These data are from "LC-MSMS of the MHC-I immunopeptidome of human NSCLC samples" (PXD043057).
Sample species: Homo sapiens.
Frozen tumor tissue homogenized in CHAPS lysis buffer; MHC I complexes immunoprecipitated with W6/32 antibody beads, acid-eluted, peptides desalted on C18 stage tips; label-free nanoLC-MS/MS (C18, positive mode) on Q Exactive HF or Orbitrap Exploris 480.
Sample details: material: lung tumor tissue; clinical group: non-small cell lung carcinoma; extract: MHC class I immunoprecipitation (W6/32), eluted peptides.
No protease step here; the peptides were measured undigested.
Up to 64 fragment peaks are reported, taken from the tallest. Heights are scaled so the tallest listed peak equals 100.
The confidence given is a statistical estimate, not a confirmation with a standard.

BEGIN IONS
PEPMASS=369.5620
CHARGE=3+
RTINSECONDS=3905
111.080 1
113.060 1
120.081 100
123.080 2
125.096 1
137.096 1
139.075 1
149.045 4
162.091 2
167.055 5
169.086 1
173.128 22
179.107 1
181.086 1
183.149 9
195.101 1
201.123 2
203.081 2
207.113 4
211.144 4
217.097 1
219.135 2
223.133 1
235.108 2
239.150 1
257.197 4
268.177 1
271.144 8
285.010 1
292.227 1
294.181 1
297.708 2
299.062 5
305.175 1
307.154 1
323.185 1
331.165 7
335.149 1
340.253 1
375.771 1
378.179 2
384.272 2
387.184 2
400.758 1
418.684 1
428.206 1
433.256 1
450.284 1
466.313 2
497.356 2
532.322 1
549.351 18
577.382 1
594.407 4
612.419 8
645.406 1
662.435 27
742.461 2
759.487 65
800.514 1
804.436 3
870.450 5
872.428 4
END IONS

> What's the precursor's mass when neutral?
(m/z − 1.00728) × 3 = 1105.664 Da.

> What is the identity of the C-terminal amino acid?
Phenylalanine [F].

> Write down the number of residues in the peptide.
It has 9 residues.

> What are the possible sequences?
{"FSLPLVRKF": 0.99}

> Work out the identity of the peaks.
120.081 -> imm F | 173.128 -> internal SL-CO | 183.149 -> internal LP-CO | 201.123 -> internal SL | 207.113 -> a2 | 211.144 -> internal LP | 217.097 -> b2-H2O | 235.108 -> b2 | 294.181 -> y2 | 384.272 -> internal VRK | 433.256 -> y3-NH3 | 450.284 -> y3 | 466.313 -> internal PLVR | 497.356 -> internal LVRK | 532.322 -> y4-NH3 | 549.351 -> y4 | 594.407 -> internal PLVRK | 645.406 -> y5-NH3 | 662.435 -> y5 | 742.461 -> y6-NH3 | 759.487 -> y6

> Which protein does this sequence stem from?
Dual specificity tyrosine-phosphorylation-regulated kinase 2 (DYRK2, Q92630), residues 320 to 328.

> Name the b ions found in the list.
b2.

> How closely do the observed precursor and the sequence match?
Error -0.6 ppm vs. calculated m/z 369.5622.

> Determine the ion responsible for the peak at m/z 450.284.
m/z 450.284 is y3: the last 3 residues (RKF), charge 1+.